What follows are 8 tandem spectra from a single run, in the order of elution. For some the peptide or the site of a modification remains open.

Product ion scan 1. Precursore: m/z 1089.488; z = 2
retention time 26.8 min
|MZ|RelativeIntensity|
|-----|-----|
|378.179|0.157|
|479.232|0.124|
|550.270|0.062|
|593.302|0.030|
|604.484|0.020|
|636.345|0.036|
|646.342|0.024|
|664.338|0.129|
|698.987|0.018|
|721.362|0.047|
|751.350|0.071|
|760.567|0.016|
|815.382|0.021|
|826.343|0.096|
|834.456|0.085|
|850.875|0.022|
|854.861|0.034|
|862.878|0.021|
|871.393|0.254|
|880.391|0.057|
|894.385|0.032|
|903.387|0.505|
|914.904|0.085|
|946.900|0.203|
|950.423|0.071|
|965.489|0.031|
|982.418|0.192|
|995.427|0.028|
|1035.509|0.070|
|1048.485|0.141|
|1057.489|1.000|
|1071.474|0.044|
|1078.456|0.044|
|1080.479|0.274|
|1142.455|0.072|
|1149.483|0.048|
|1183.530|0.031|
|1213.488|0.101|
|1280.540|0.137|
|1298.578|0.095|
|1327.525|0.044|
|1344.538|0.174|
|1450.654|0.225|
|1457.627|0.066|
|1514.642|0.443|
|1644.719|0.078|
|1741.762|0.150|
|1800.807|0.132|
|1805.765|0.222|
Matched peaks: 378.18 -> y3 +C[+71.0371]GK, 479.23 -> y4 +T, 550.27 -> y5 +A, 751.35 -> y7 +SN, 880.39 -> y8 +E, 995.43 -> y9 +D, 1142.46 -> y10 +M[+15.9949], 1213.49 -> y11 +A, 1344.54 -> y12 +M, 1457.63 -> y13 +I, 826.34 -> y15 2+ +HG, 854.86 -> y16 2+ +G, 1805.77 -> y17 +P, 903.39 -> y17 2+, 946.90 -> y18 2+ +S, 982.42 -> y19 2+ +A, 664.34 -> b7, 721.36 -> b8 +G, 834.46 -> b9 +I, 965.49 -> b10 +M, 1298.58 -> b13 +AM[+15.9949]D, 1514.64 -> b15 +ES, 1800.81 -> b18 +NAT, 1078.46 -> y10-CH4SO, 1149.48 -> y11-CH4SO, 1644.72 -> y16-CH4SO, 1741.76 -> y17-CH4SO, 871.39 -> y17-CH4SO 2+, 894.39 -> y17-H2O 2+, 914.90 -> y18-CH4SO 2+, 950.42 -> y19-CH4SO 2+, 646.34 -> b7-H2O, 636.35 -> a7, 1057.49 -> precursor-CH4SO 2+, 1080.48 -> precursor-H2O 2+
Shortlist:
* TIASPGHGIMAM[+15.9949]DESNATC[+71.0371]GK [75%]

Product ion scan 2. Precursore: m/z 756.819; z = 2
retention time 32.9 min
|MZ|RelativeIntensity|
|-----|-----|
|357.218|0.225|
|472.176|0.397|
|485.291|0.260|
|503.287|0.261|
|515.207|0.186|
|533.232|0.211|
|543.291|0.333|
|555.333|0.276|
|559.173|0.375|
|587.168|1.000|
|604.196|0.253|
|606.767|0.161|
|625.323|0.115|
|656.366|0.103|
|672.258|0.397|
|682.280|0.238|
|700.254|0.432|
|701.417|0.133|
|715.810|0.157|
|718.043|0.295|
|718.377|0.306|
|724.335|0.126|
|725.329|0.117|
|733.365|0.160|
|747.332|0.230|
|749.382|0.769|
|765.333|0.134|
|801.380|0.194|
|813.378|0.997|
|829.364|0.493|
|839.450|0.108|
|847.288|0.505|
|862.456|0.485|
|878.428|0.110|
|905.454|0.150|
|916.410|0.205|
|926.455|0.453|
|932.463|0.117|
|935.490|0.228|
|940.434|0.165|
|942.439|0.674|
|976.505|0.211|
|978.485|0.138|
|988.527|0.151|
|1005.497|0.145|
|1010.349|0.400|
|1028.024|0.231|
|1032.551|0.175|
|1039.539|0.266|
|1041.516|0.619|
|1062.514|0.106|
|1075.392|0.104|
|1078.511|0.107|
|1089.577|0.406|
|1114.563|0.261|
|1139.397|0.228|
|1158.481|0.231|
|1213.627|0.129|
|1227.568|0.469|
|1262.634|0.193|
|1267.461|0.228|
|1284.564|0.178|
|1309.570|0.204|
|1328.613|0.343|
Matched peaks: none made
Shortlist: no confident match

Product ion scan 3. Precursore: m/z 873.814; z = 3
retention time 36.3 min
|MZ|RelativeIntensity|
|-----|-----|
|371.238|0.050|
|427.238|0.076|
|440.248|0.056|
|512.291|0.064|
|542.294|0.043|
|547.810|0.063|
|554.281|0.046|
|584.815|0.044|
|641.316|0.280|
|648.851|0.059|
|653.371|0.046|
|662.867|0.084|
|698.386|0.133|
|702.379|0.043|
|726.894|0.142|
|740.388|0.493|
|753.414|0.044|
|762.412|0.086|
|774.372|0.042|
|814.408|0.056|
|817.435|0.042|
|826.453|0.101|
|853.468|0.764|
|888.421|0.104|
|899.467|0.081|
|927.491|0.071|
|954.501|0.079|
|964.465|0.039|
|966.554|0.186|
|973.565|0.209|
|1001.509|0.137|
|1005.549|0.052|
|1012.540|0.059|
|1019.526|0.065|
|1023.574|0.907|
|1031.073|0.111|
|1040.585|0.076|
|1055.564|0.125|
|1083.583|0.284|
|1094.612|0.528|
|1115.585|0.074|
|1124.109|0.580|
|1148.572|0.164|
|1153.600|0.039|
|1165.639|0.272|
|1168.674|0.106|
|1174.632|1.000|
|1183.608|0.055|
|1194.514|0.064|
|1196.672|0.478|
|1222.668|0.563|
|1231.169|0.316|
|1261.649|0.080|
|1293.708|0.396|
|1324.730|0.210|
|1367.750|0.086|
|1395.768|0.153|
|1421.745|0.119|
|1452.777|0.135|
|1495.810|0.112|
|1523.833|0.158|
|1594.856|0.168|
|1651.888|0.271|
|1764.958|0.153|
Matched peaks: 554.28 -> y5, 641.32 -> y6 +S, 740.39 -> y7 +V, 853.47 -> y8 +I, 427.24 -> y8 2+, 966.55 -> y9 +I, 1023.57 -> y10 +G, 512.29 -> y10 2+, 1094.61 -> y11 +A, 547.81 -> y11 2+, 1165.64 -> y12 +A, 1222.67 -> y13 +G, 1293.71 -> y14 +A, 973.57 -> y20 2+, 1031.07 -> y21 2+ +D, 1124.11 -> y23 2+ +GE, 1174.63 -> y24 2+ +T, 1231.17 -> y25 2+ +L, 899.47 -> b9, 1012.54 -> b10 +I, 1083.58 -> b11 +A, 542.29 -> b11 2+, 1196.67 -> b12 +I, 1324.73 -> b13 +Q, 662.87 -> b13 2+, 1395.77 -> b14 +A, 698.39 -> b14 2+, 1452.78 -> b15 +G, 726.89 -> b15 2+, 1523.83 -> b16 +A, 762.41 -> b16 2+, 1594.86 -> b17 +A, 1651.89 -> b18 +G, 826.45 -> b18 2+, 1764.96 -> b19 +I, 1005.55 -> y10-H2O, 702.38 -> y15-H2O 2+, 1115.59 -> y23-NH3 2+, 753.41 -> b16-H2O 2+, 817.44 -> b18-H2O 2+, 1168.67 -> a12
Shortlist:
* GVLTGEDARIAIQAGAAGIIVSNHGAR as its M+2 isotope [99%]
Mods: none
Theoretical neutral mass: 2616.4096 Da
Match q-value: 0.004
Stretches of unproven order: G1-V2, G5-E6, A8-R9, N23-R27

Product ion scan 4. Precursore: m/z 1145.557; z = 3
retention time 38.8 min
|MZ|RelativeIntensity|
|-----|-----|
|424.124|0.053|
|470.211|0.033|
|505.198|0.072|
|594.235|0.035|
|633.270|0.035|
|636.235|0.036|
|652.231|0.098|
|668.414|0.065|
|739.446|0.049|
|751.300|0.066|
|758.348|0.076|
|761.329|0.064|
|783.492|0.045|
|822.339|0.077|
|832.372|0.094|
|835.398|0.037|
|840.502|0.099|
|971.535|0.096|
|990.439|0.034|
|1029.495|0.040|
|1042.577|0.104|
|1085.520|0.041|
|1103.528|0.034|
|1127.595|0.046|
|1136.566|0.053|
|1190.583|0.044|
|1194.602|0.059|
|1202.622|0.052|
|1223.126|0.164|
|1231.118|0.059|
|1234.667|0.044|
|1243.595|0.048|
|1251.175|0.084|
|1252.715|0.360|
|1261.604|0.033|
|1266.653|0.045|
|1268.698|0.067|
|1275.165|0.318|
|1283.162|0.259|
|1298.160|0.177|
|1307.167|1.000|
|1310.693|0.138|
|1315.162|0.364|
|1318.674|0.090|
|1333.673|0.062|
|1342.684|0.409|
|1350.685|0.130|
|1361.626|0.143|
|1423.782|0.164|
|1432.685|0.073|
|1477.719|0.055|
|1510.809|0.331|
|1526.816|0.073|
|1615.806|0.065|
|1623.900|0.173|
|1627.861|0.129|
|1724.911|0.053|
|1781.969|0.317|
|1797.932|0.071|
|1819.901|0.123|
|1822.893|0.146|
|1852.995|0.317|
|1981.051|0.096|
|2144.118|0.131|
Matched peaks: 668.41 -> y6, 739.45 -> y7 +A, 840.50 -> y8 +T, 971.54 -> y9 +M, 1042.58 -> y10 +A, 1252.72 -> y12 +PL, 1423.78 -> y14 +GN, 1510.81 -> y15 +S, 1623.90 -> y16 +L, 1724.91 -> y17 +T, 1781.97 -> y18 +G, 1853.00 -> y19 +A, 1981.05 -> y20 +Q, 2144.12 -> y21 +Y, 1194.60 -> y23 2+ +PM[+15.9949], 1223.13 -> y24 2+ +G, 1307.17 -> y26 2+ +PA, 1342.68 -> y27 2+ +A, 652.23 -> b5, 751.30 -> b6 +V, 822.34 -> b7 +A, 990.44 -> b9 +PA, 1275.17 -> y26-CH4SO 2+, 1298.16 -> y26-H2O 2+, 1310.69 -> y27-CH4SO 2+, 1333.67 -> y27-H2O 2+, 424.12 -> MEM[+31.9898] internal, 470.21 -> PAGPM[+15.9949] internal, 633.27 -> PAGPM[+15.9949]Y internal
Shortlist:
* DIMEM[+31.9898]VAPAGPM[+15.9949]YQAGTLSGNPLAMTAGIHTLK [55%]
* DIM[+31.9898]EMVAPAGPM[+15.9949]YQAGTLSGNPLAMTAGIHTLK [15%]
* DIMEM[+31.9898]VAPAGP[+15.9949]MYQAGTLSGNPLAMTAGIHTLK [10%]

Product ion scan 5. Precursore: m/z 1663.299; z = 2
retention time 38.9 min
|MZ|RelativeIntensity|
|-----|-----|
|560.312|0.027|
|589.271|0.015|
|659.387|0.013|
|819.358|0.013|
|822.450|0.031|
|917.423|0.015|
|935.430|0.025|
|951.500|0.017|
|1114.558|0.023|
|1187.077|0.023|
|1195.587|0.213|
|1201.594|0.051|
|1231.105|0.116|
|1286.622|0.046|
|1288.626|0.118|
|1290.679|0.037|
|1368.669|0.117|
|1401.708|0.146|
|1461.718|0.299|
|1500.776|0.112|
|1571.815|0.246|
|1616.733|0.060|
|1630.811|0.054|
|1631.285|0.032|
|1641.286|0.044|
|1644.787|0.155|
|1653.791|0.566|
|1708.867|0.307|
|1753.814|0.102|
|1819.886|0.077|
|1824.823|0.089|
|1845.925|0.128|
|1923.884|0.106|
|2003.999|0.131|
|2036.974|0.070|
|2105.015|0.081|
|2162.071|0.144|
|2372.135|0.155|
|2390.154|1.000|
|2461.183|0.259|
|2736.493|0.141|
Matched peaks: 560.31 -> y5, 659.39 -> y6 +V, 822.45 -> y7 +Y, 951.50 -> y8 +E, 1114.56 -> y9 +Y, 1201.59 -> y10 +S, 1288.63 -> y11 +S, 1401.71 -> y12 +L, 1500.78 -> y13 +V, 1571.82 -> y14 +A, 1708.87 -> y15 +H, 1845.93 -> y16 +H, 2004.00 -> y18 +GT, 2162.07 -> y20 +GT, 2390.15 -> y22 +PM, 1195.59 -> y22 2+, 2461.18 -> y23 +A, 1231.11 -> y23 2+, 1368.67 -> y25 2+ +FQ, 1461.72 -> y27 2+ +SV, 589.27 -> b6, 935.43 -> b9 +FQA, 1616.73 -> b16, 1824.82 -> b18 +HA, 1923.88 -> b19 +V, 2036.97 -> b20 +L, 2372.14 -> y22-H2O, 1187.08 -> y22-NH3 2+, 1286.62 -> y24-NH3 2+, 917.42 -> b9-H2O, 1653.79 -> precursor-H2O 2+
Shortlist:
* GMVDSVFQAPMGTGTHHAVLSSYEYVSQGLR as its M+1 isotope [99%]
Mods: none
Theoretical neutral mass: 3323.5703 Da
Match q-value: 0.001
Stretches of unproven order: G1-D4, S5-V6, F7-Q8, P10-M11, G12-T13, G14-T15, S27-R31

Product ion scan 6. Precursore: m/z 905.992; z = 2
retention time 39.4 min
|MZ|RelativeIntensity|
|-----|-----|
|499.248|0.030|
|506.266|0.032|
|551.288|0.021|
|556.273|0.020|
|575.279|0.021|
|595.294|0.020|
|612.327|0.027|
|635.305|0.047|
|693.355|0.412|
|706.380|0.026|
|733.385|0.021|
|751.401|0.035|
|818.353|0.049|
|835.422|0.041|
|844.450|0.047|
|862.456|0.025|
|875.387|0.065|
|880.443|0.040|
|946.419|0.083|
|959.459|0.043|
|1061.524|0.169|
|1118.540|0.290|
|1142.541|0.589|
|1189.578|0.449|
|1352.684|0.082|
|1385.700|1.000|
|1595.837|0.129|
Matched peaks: 506.27 -> y4, 635.31 -> y5 +E, 835.42 -> y7 +SI, 1061.52 -> y9 +PE, 1118.54 -> y10 +G, 1189.58 -> y11 +A, 595.29 -> y11 2+, 1385.70 -> y13 +PV, 693.36 -> y13 2+, 1595.84 -> y15 +PI, 551.29 -> PVAGPE internal
Shortlist:
* TIPIPVAGPESIEFDPK as its M+1 isotope [99%]
Mods: none
Theoretical neutral mass: 1808.9560 Da
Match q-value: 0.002
Stretches of unproven order: T1-I2, P3-I4, P5-V6, P9-E10, S11-I12, F14-K17

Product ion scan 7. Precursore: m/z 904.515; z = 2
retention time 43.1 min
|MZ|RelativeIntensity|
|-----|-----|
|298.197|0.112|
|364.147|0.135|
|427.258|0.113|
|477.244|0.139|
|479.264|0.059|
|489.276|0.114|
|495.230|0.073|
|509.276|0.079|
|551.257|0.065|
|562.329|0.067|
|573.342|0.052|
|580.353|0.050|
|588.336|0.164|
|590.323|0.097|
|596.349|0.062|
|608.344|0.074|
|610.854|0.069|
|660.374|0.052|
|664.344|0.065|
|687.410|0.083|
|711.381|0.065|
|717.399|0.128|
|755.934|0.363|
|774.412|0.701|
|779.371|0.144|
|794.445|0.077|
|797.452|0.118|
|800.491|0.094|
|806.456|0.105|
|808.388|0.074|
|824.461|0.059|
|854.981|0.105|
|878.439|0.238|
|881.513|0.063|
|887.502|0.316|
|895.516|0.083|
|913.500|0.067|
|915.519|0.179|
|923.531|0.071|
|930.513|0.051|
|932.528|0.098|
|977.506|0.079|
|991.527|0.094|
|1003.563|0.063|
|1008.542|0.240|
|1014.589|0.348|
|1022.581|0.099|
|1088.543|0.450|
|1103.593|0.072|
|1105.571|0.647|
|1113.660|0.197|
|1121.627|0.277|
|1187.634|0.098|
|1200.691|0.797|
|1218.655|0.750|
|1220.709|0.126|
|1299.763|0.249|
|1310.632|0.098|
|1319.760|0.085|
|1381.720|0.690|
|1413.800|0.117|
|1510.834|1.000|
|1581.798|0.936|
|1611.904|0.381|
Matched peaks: 489.28 -> y4, 588.34 -> y5 +V, 687.41 -> y6 +V, 800.49 -> y7 +L, 915.52 -> y8 +D, 1014.59 -> y9 +V, 1113.66 -> y10 +V, 1200.69 -> y11 +S, 1299.76 -> y12 +V, 1413.80 -> y13 +N, 755.93 -> y14 2+ +P, 1611.90 -> y15 +T, 806.46 -> y15 2+, 854.98 -> y16 2+ +P, 509.28 -> b5, 608.34 -> b6 +V, 794.45 -> b8 +SV, 1008.54 -> b10 +VD, 1121.63 -> b11 +L, 1220.71 -> b12 +V, 1319.76 -> b13 +V, 797.45 -> y15-H2O 2+, 991.53 -> b10-NH3, 580.35 -> a6, 895.52 -> precursor-H2O 2+, 427.26 -> VVDL internal
Shortlist:
* VPTPNVSVVDLVVQVS[+27.9949]K [85%]
Mods: formylation on S16
Theoretical neutral mass: 1807.0091 Da
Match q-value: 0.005
Stretches of unproven order: Q14-K17

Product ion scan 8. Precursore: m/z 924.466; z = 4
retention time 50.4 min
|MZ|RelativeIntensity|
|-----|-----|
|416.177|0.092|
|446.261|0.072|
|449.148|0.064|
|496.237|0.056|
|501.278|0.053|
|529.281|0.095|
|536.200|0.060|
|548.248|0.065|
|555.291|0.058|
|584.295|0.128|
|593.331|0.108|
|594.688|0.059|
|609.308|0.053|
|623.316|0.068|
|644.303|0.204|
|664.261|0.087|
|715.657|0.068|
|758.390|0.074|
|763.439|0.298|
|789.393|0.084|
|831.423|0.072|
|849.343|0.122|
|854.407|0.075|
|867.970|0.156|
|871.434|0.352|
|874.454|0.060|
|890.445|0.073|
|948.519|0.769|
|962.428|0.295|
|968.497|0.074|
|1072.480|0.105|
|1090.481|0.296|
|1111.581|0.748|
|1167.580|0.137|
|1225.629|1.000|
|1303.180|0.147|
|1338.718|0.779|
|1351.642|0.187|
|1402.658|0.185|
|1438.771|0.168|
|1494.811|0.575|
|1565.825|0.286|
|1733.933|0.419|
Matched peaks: 446.26 -> y4, 593.33 -> y5 +F, 763.44 -> y7 +GL, 948.52 -> y9 +GQ, 1111.58 -> y10 +Y, 1225.63 -> y11 +N, 1338.72 -> y12 +L, 1494.81 -> y14 +GV, 1565.83 -> y15 +A, 1733.93 -> y17 +PA, 536.20 -> b5, 664.26 -> b6 +Q, 849.34 -> b8 +GQ, 962.43 -> b9 +L, 1090.48 -> b10 +Q, 1072.48 -> b10-H2O, 529.28 -> PFGNI internal, 644.30 -> PFGNID internal
Shortlist:
* DGEFSQGQLQPFGNIDINPAAGVLNYGQGLFEGLK as its M+1 isotope [85%]
Mods: none
Theoretical neutral mass: 3692.8111 Da
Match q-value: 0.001
Stretches of unproven order: D1-S5, G7-Q8, P11-N18, P19-A20, G22-V23, G27-Q28, G29-L30, E32-K35

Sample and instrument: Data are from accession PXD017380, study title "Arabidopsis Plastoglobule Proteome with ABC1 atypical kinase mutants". Organism(s): Arabidopsis thaliana. The study asks how loss of ABC1 atypical kinases changes the protein composition of chloroplast plastoglobules and thylakoids in Arabidopsis. Wild type and null mutants abc1k1, abc1k3 and abc1k6 were grown on soil, and plastoglobule and thylakoid proteins were separated on two gels (biological replicates). Each lane was cut into gel slices and analysed by label-free LC-MS/MS. Recorded for this sample: strain: Col-0; time: 2.5 weeks growth; medium: soil, 16 hour photoperiod. Proteolysis was carried out with trypsin. What were the spectra measured on? Q Exactive.